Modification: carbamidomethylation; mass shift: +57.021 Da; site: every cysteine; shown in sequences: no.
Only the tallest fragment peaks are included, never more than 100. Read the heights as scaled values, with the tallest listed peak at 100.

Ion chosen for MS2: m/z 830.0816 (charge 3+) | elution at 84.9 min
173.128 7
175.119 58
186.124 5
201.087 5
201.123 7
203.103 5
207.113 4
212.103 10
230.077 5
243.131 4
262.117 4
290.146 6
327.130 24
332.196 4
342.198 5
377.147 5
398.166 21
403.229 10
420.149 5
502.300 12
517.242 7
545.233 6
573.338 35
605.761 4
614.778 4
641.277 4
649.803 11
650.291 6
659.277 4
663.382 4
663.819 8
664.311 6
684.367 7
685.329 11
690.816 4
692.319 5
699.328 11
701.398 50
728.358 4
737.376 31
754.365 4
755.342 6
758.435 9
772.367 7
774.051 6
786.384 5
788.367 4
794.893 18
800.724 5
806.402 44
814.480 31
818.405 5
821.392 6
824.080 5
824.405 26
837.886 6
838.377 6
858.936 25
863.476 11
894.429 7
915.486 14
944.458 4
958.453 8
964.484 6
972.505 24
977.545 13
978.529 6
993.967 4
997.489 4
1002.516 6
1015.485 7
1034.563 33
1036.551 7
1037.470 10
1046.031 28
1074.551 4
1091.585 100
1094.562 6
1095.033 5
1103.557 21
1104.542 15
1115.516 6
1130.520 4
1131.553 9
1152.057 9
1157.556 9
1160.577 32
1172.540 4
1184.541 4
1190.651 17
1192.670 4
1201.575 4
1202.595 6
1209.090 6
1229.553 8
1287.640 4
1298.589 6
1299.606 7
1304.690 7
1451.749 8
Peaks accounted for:
y1+ 175.119
internal PN 212.103
internal ND 230.077
internal FN 262.117
y2+ 290.146
internal PND 327.130
y6-H2O++ 342.198
internal NDF 377.147
b4+ 398.166
y3+ 403.229
y4+ 502.300
a5+ 517.242
b5+ 545.233
y5+ 573.338
b6-H2O+ 641.277
b11++ 649.803
b6+ 659.277
y6-NH3+ 684.367
b12-NH3++ 690.816
b12++ 699.328
y6+ 701.398
b7-H2O+ 754.365
b7-NH3+ 755.342
b7+ 772.367
y20+++ 774.051
y14-NH3++ 786.384
y14++ 794.893
y21+++ 806.402
y7+ 814.480
prec-H2O+++ 824.080
prec-NH3+++ 824.405
b15++ 837.886
y15++ 858.936
b16++ 894.429
y16++ 915.486
b17++ 958.453
y17++ 972.505
y8+ 977.545
b18++ 993.967
y9+ 1034.563
b9+ 1037.470
y18++ 1046.031
y10-NH3+ 1074.551
y10+ 1091.585
y19-H2O++ 1094.562
y19-NH3++ 1095.033
y19++ 1103.557
y20-NH3++ 1152.057
b21++ 1157.556
y20++ 1160.577
b10+ 1184.541
y11+ 1190.651
y21++ 1209.090
b11+ 1298.589
y12+ 1304.690
y13+ 1451.749
Peptide candidates:
1) APNDFNLKDFNVGGYIQAVLDR with a sodium ion in place of a proton (+21.982 Da) (unlocalised) 0.90
Neutral mass: 2487.223 Da

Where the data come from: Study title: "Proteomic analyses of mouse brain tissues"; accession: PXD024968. Species: Mus musculus. The proteins underwent trypsin digestion. MS/MS on Q Exactive HF, fragmentation by HCD.